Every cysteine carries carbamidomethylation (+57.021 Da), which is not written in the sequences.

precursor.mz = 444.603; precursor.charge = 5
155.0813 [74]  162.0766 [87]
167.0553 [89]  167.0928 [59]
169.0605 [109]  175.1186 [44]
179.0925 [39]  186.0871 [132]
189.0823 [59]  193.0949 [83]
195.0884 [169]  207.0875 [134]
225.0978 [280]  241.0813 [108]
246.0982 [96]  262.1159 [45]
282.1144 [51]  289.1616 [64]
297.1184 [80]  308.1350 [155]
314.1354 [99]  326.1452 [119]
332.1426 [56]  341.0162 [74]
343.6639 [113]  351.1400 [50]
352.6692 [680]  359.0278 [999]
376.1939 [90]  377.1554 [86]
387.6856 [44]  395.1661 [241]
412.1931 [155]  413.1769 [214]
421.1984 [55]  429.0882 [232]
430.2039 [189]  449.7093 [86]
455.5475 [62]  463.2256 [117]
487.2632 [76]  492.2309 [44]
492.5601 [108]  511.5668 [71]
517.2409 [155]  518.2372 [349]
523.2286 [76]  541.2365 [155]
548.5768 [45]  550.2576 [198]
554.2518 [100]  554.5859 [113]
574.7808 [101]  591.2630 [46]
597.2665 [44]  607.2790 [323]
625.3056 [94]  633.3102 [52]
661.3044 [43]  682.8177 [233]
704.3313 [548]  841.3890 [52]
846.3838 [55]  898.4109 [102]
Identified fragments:
y1 +R 175.1186
y3 +GG 289.1616
y4 +S 376.1939
y5 +S 463.2256
y6 +S 550.2576
y7 +G 607.2790
y8 +P 704.3313
y8++ 352.6692
y9 +H 841.3890
y9++ 421.1984
y10 +G 898.4109
y10++ 449.7093
y11++ +H 518.2372
y12++ +I 574.7808
y13++ +T 625.3056
y14++ +D 682.8177
y14+++ 455.5475
y16+++ +GQ 517.2409
b2 +HS 225.0978
b3 +T 326.1452
b4 +S 413.1769
b5 +Q 541.2365
y8-H2O++ 343.6639
y9-H2O++ 412.1931
b2-H2O 207.0875
b3-H2O 308.1350
b4-H2O 395.1661
b5-H2O 523.2286
b5-H2O++ 262.1159
int. PG 155.0813
int. HG-CO 167.0928
int. GQ 186.0871
int. HG 195.0884
Likeliest peptide: HSTSQEGQDTIHGHPGSSSGGR
Posterior probability: 99%
Mods: none
Cleavages seen: 18 of 21
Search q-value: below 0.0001
Organism: Homo sapiens
Precursor neutral mass: 2217.979 Da
Order not fixed by the main ion series: H1-S2, G7-Q8

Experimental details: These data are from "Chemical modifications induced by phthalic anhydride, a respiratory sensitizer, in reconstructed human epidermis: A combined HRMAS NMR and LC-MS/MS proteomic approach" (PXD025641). Taxon: Homo sapiens. Experimental condition: material: reconstructed human epidermis. The protease used was trypsin. The mass spectrometer used for acquisition was Q Exactive HF.